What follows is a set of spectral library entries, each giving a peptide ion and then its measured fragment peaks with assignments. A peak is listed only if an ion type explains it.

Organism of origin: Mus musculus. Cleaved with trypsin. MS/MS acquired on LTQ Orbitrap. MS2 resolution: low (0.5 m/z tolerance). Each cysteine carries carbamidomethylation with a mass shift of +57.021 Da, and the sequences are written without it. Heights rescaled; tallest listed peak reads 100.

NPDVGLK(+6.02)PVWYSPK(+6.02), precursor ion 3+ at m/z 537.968
212.22 7 b2
441.70 45 y7 2+
509.22 23 y8 2+
565.19 25 y9 2+
594.18 88 y10 2+
596.46 7 b6
643.59 100 y11 2+
686.50 22 y5
701.23 43 y12 2+
882.52 22 y7
883.58 6 y7 M+1
P(correct): 99%

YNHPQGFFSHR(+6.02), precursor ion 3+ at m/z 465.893
278.11 28 b2
318.29 7 y2
405.30 66 y3
415.32 35 b3
422.74 25 b7 2+
491.28 93 y8 2+
552.36 55 y4
559.78 100 y9 2+
640.33 19 b5
756.47 15 y6
844.38 11 b7
P(correct): 99%

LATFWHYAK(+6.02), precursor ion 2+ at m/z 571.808
224.38 3 y2
387.24 13 y3
433.28 3 b4
470.93 15 y7-H2O 2+
479.85 32 y7 2+
524.31 5 y4
562.91 100 parent-H2O 2+
710.47 26 y5
756.51 7 b6
757.67 3 b6 M+1
857.55 16 y6
901.58 3 b7-H2O
958.70 12 y7
990.72 10 b8
P(correct): 99%